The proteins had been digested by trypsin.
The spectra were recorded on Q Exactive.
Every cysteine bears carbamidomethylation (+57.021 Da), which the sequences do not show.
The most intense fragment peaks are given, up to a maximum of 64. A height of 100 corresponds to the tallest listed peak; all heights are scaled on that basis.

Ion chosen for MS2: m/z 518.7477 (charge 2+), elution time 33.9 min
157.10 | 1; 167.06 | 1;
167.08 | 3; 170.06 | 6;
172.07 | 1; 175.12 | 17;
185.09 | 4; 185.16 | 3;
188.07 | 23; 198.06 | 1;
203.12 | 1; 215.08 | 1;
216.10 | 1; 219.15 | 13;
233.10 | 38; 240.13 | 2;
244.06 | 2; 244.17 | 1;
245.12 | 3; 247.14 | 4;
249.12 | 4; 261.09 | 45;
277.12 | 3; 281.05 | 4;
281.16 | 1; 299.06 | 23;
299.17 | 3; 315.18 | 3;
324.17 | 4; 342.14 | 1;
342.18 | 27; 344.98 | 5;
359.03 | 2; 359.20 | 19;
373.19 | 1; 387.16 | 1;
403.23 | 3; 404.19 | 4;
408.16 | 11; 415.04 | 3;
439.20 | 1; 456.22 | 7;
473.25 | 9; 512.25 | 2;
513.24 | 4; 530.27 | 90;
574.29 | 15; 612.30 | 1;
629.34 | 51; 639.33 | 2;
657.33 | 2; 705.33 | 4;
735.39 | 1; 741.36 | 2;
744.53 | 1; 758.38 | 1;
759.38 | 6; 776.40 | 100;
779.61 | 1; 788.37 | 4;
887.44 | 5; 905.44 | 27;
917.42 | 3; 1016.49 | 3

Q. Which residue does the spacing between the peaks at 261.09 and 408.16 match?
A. The residue mass of phenylalanine (F) is 147.07, which matches the gap of 147.07.

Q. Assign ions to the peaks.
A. 157.10: internal VG | 167.08: internal PS-H2O | 172.07: internal GN | 175.12: y1 | 185.09: internal PS | 219.15: internal FV-CO | 233.10: a2 | 245.12: y2-NH3 | 247.14: internal FV | 249.12: internal EF-CO | 261.09: b2 | 277.12: internal EF | 342.18: y3-NH3 | 359.20: y3 | 408.16: b3 | 456.22: y4-NH3 | 473.25: y4 | 512.25: y5-H2O | 513.24: y5-NH3 | 530.27: y5 | 612.30: y6-NH3 | 629.34: y6 | 759.38: y7-NH3 | 776.40: y7 | 887.44: y8-H2O | 905.44: y8

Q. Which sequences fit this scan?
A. MEFVGNPSR (prob. 99%)

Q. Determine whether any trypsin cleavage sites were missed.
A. Zero missed sites.

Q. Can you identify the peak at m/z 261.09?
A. m/z: 261.09 | Ion: b2 | Description: the first 2 residues (ME), charge 1+